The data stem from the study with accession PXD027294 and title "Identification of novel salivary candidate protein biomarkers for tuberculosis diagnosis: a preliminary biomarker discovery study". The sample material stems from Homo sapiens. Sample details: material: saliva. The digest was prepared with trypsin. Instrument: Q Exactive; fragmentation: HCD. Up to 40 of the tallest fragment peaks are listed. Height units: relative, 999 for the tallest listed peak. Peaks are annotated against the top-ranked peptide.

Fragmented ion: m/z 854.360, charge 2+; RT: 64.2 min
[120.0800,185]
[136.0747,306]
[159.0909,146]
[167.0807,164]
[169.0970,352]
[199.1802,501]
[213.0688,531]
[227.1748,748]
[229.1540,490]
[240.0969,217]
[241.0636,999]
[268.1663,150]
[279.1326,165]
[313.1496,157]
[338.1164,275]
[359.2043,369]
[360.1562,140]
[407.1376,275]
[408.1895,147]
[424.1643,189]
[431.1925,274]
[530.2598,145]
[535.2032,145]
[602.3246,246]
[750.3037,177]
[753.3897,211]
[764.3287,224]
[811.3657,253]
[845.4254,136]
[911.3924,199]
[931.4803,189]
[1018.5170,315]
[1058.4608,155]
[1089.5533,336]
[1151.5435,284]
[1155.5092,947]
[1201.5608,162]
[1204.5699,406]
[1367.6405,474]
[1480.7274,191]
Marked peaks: 764.3287 y6 | 911.3924 y7 +F | 1155.5092 y9 +PF | 241.0636 b2 +C[Pyro-carbamidomethyl]P | 338.1164 b3 +P | 407.1376 b4-H2O | 535.2032 b5-H2O | 213.0688 a2 | 313.1496 internal PSQ | 750.3037 internal PFFNED | 120.0800 immonium F
Suggested sequence: C[Pyro-carbamidomethyl]PPSQPFFNEDQMK
Est. probability: 0.40
Competing matches: something else 0.60
Measured neutral mass: 1706.705 Da